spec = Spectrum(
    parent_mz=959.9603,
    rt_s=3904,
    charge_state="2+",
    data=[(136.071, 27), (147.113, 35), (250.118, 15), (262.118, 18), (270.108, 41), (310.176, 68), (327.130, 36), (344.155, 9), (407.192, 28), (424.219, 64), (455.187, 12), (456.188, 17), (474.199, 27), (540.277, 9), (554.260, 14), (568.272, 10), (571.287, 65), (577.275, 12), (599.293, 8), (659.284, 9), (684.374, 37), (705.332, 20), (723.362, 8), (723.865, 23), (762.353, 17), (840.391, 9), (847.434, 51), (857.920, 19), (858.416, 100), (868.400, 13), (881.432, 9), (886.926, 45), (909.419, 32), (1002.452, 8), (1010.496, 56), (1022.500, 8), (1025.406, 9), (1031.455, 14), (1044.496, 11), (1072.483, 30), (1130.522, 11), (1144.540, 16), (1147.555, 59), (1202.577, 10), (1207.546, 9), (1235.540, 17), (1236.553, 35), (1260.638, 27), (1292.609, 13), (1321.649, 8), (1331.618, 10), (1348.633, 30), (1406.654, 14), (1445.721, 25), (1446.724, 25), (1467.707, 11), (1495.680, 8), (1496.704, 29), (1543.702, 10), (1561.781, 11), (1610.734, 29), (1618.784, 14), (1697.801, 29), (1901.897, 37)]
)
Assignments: 147.113 is y1+, 262.118 is int. FN, 270.108 is int. PGD, 310.176 is y2+, 327.130 is int. GPGD, 407.192 is y3-NH3+, 424.219 is y3+, 455.187 is int. PGDGQ, 456.188 is b5-H2O+, 474.199 is b5+, 554.260 is y4-NH3+, 568.272 is int. PGDGQL, 571.287 is y4+, 577.275 is int. LHYY, 684.374 is y5+, 723.362 is y11++, 847.434 is y6+, 857.920 is y14++, 909.419 is b9+, 1010.496 is y7+, 1072.483 is b10+, 1130.522 is y8-NH3+, 1147.555 is y8+, 1207.546 is a11+, 1235.540 is b11+, 1260.638 is y9+, 1348.633 is b12+, 1445.721 is y11+, 1446.724 is y11+ 13C, 1697.801 is y14-NH3+
Putative IDs:
  FGPGDGQLHYYLFNYK (high, 99%)
Mass error: +0.6 ppm; Matched intensity: 59%; Bond coverage: 11 of 15; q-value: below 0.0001; Organism: Sordaria macrospora; Measured neutral mass: 1917.906 Da; Order not fixed by the main ion series: F1-G2, P3-D5, G6-Q7

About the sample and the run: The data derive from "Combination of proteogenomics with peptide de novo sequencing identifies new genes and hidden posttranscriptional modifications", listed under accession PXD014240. The sample is from Sordaria macrospora. Conditions of this sample: strain: R19027 (wild type); genotype: wild type; genome: PRJNA391581; material: mycelium; time: 7 days; medium: BMM liquid medium; method: trypsin digestion, pH 8. Digestion protease: trypsin.